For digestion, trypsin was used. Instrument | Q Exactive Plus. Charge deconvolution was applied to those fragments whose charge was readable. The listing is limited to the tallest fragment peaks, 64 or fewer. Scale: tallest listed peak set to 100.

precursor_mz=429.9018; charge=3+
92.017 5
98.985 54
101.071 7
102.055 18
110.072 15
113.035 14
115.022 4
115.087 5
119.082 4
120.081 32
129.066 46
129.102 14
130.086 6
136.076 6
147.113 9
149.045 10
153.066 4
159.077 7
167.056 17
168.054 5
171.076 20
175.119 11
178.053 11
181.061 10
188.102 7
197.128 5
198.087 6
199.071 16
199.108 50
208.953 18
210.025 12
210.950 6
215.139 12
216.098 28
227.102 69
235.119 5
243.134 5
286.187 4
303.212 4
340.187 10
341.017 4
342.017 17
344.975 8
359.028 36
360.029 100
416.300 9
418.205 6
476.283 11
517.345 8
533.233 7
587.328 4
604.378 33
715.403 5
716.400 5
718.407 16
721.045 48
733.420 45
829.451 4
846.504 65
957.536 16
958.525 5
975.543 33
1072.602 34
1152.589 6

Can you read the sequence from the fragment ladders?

Neutral precursor mass: 1286.684 Da, from m/z 429.9018 at charge 3+.

Start at 19.018 (water plus a proton) and follow the y series from the C-terminus:
y1 147.113: +128.095 = K
y2 303.212: +156.099 = R
y3 416.300: +113.088 = L/I
y4 517.345: +101.045 = T
y5 604.378: +87.033 = S
y6 733.420: +129.042 = a gap consistent with E
y7 846.504: +113.084 = L/I
y8 975.543: +129.039 = E
y9 1072.602: +97.059 = P
Remainder from the last y ion to MH+: 215.09 = a gap that may be N + T, or Q + S (this step gives no order)

That gives [gap 215.09]PEL[gap 129.042]STLRK; these steps do not settle the rest. L is written for L/I.

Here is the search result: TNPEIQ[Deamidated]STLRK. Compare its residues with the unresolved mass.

TN weighs 215.091, for the gap of 215.09.
Q[Deamidated] weighs 129.043, for the gap of 129.042.
Its calculated mass is 1286.683 Da, and the precursor gives 1286.684.

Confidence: firm
Assigned peaks: 846.50 y(7) | 733.42 y(6) | 1072.60 y(9) | 975.54 y(8) | 604.38 y(5) | 216.10 b(2) | 102.06 imm E | 199.07 b(2)-NH3 | 957.54 y(8)-H2O | 129.10 y(1)-H2O | 340.19 internal PEI | 416.30 y(3) | 147.11 y(1) | 517.35 y(4) | 188.10 a(2) | 130.09 y(1)-NH3 | 198.09 b(2)-H2O | 716.40 y(6)-NH3 | 715.40 y(6)-H2O | 958.53 y(8)-NH3 | 286.19 y(2)-NH3 | 303.21 y(2)